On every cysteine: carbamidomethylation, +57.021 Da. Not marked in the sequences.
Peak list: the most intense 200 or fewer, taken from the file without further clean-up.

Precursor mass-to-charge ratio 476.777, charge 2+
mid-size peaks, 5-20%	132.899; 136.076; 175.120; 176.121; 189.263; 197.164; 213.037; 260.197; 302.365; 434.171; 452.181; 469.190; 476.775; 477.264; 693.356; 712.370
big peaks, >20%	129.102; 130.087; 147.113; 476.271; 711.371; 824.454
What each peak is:
- y1-H2O, 129.102
- y6, 711.371
- y7, 824.454
- y1, 147.113
- y1-NH3, 130.087
- imm. Y, 136.076
- parent^2+, 476.775
- b6, 693.356
- y6 M+1, 712.370
- int SNSY, 452.181
- y2, 260.197
Assignment: KLSNSYIK
Conf.: confident, 99%
Calculated mass: 951.5389 Da
Share of listed intensity explained: 72%
Cleavages seen: 4 of 7
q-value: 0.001
From protein: Pentamidine resistance factor, mitochondrial (PNT1, P38969)
Protein positions: 235-242
Organism: Saccharomyces cerevisiae
Neutral mass: 951.539 Da

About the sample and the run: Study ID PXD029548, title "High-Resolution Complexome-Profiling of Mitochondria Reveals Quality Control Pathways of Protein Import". Sample from Saccharomyces cerevisiae. Conditions of this sample: material: isolated mitochondria; extract: digitonin-solubilised protein complexes, blue native gel slice; fraction: gel slice 113. Digestion enzyme: trypsin. Instrument used: Orbitrap Exploris 480.